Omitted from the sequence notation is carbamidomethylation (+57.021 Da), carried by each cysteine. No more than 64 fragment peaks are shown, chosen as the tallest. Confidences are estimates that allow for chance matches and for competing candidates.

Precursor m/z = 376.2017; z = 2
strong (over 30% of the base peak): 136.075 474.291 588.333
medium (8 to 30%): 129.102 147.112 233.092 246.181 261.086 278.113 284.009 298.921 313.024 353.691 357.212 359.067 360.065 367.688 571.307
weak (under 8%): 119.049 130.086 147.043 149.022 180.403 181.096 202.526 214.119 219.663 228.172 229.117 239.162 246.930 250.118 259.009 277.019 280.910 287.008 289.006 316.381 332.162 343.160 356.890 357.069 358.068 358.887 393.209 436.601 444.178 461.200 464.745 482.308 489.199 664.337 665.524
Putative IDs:
  YNVEVK - fairly confident
Modified residues: none | Formula: C34H54N8O11 | Precursor error: -3.1 ppm | Matched intensity: 69% | Cleavages seen: 4 of 5 | Neutral mass: 750.389 Da | Order not shown by the fragments: V3-E4
Peak identities:
147.112	y1
246.181	y2
474.291	y4
588.333	y5
278.113	b2
129.102	y1-H2O
130.086	y1-NH3
357.212	y3-H2O
571.307	y5-NH3
261.086	b2-NH3
489.199	b4-NH3
250.118	a2
367.688	prec-NH3^2
214.119	internal NV
229.117	internal VE
343.160	internal NVE
136.075	Imm-Y

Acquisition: The sample derives from Homo sapiens. The technique used to fragment the peptides was HCD.